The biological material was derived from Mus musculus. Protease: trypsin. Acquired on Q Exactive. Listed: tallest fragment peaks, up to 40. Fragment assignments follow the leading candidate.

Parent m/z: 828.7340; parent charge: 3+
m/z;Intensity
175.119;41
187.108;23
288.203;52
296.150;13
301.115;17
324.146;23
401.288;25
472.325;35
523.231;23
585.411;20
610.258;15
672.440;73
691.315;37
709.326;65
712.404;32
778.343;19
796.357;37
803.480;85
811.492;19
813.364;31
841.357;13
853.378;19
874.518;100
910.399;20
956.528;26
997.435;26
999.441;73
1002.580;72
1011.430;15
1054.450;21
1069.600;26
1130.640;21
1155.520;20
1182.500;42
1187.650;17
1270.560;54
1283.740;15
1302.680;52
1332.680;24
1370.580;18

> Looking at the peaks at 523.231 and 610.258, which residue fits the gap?
The residue mass of serine (S) is 87.032, which matches the gap of 87.027.

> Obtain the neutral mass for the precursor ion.
2483.180 Da, from (m/z − 1.00728) × 3.

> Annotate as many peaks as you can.
175.12 [y1 +R] | 288.20 [y2 +L] | 401.29 [y3 +I] | 472.33 [y4 +A] | 585.41 [y5 +L] | 672.44 [y6 +S] | 803.48 [y7 +M] | 874.52 [y8 +A] | 1002.58 [y9 +Q] | 1130.64 [y10 +Q] | 1187.65 [y11 +G] | 1302.68 [y12 +N(+0.98)] | 523.23 [b4] | 610.26 [b5 +S] | 709.33 [b6 +V] | 796.36 [b7 +S] | 853.38 [b8 +G] | 910.40 [b9 +G] | 997.44 [b10 +S] | 1054.45 [b11 +G] | 1182.50 [b12 +Q] | 841.36 [b17++] | 691.32 [b6-H2O] | 778.34 [b7-H2O] | 187.11 [internal-SV] | 301.12 [internal-GQN(+0.98)]

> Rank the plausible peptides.
HEQQSVSGGSGQN(+0.98)GQQAMSLAILR
Estimated probability: 0.98

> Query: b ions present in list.
b4, b5, b6, b7, b8, b9, b10, b11, b12 and b17.

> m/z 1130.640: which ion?
m/z 1130.640: y10, the last 10 residues (QQAMSLAILR), charge 1+.

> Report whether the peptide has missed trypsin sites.
Missed sites: 0.

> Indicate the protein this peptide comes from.
Potassium voltage-gated channel subfamily A member 6 (Kcna6, Q61923), residues 319 to 342.